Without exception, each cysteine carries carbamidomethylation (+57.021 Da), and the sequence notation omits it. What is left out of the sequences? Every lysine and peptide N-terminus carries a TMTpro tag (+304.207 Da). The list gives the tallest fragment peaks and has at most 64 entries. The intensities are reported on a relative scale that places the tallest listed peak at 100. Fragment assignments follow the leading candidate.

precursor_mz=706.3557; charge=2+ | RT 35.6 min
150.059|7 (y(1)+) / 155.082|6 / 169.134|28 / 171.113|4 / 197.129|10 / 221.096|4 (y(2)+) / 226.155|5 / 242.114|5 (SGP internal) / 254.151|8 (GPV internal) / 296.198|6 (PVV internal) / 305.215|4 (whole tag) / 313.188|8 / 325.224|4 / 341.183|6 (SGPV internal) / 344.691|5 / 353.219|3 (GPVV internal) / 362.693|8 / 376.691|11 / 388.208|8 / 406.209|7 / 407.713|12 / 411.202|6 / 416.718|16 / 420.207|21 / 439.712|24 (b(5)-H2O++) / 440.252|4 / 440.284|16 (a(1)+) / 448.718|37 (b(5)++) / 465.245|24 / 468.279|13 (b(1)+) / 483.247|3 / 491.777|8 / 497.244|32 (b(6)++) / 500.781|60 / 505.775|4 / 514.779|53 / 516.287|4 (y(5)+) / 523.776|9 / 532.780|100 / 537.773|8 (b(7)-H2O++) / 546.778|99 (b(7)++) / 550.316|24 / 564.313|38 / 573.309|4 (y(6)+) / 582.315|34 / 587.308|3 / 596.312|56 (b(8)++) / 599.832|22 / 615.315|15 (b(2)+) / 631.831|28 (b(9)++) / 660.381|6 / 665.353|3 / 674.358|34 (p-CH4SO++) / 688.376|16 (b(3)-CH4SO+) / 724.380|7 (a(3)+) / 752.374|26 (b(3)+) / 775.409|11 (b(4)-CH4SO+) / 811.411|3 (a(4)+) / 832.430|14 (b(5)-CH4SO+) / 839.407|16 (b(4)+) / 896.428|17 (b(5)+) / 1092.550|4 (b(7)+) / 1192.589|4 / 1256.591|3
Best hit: YM(+15.99)HSGPVVAM
P(correct): 99%
Mods: oxidation on M2 | Monoisotopic mass: 1410.6960 Da | Intensity explained: 48% | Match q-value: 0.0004 | Cleavage: one end was not made by the enzyme | Stretches of unproven order: none

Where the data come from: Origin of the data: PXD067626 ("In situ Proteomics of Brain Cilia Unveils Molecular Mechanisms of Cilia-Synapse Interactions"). Sample origin: Mus musculus. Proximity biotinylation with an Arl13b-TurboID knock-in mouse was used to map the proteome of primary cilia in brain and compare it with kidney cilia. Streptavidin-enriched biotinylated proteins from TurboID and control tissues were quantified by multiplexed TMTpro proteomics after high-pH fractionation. Conditions of this sample: extract: streptavidin-enriched biotinylated proteins; fraction: fraction 6. Proteins were subjected to digestion with trypsin. Fragmentation used: HCD.